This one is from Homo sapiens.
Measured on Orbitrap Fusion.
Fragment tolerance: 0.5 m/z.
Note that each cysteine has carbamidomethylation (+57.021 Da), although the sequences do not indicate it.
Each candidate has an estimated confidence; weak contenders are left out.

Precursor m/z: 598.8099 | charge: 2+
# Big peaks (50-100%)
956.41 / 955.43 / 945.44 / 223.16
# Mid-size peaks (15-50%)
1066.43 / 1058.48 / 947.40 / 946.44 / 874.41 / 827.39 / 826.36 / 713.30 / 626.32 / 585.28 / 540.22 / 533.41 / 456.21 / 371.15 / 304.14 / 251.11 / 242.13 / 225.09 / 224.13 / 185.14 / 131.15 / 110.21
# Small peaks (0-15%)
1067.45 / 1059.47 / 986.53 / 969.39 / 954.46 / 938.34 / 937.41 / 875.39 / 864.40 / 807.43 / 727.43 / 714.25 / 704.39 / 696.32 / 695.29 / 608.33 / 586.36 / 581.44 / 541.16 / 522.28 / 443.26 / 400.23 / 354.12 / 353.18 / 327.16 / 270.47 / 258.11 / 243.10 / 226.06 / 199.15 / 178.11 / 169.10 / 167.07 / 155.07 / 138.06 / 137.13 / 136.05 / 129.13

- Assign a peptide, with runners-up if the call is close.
  LQELQEEAAR(+10.01) (very high, 99%)

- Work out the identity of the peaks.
  y1 (185.14); y3 (327.16); y4 (456.21); y5 (585.28); y6 (713.30); y7 (826.36); y8 (955.43); b2 (242.13); b3 (371.15); y1-H2O (167.07); y6-H2O (695.29); y6-NH3 (696.32); y8-H2O (937.41); y9-NH3 (1066.43); b2-NH3 (225.09); b3-H2O (353.18); y5 iso1 (586.36); y6 iso1 (714.25); y7 iso1 (827.39); y8 iso1 (956.41); y9-NH3 iso1 (1067.45)

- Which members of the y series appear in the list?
  y1, y3, y4, y5, y6, y7 and y8.

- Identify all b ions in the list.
  b2 and b3.

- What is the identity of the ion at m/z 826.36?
  Peak at m/z 826.36, assigned y7: the last 7 residues (LQEEAAR), charge 1+.

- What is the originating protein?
  GRIP and coiled-coil domain-containing protein 1 (GCC1, Q96CN9), residues 320 to 329.